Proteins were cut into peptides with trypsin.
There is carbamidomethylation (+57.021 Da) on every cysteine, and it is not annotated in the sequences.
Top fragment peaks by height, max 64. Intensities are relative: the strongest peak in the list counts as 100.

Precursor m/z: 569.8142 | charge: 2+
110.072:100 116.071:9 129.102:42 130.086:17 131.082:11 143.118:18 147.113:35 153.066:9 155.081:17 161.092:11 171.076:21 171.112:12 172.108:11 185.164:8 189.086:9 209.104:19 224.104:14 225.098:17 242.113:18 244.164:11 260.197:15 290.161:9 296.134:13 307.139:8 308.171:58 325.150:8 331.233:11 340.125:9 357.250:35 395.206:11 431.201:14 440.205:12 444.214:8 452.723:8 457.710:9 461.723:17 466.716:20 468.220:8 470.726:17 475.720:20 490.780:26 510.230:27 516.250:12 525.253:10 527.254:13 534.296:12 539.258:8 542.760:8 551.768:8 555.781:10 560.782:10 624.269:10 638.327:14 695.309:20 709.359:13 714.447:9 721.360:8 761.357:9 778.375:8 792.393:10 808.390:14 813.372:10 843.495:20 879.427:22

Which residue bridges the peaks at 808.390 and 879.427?
Gap of 71.037 observed, consistent with residue mass 71.037 for alanine (A).

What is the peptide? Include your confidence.
ASHEQAAIALK (prob. 99%)

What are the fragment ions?
  147.113 y1+
  260.197 y2+
  331.233 y3+
  714.447 y7+
  843.495 y8+
  490.780 y9++
  534.296 y10++
  296.134 b3+
  624.269 b6+
  695.309 b7+
  808.390 b8+
  879.427 b9+
  129.102 y1-H2O+
  130.086 y1-NH3+
  131.082 a2+
  110.072 imm(H)

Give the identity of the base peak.
At m/z 110.072 the ion is imm(H), which denotes the immonium ion of histidine.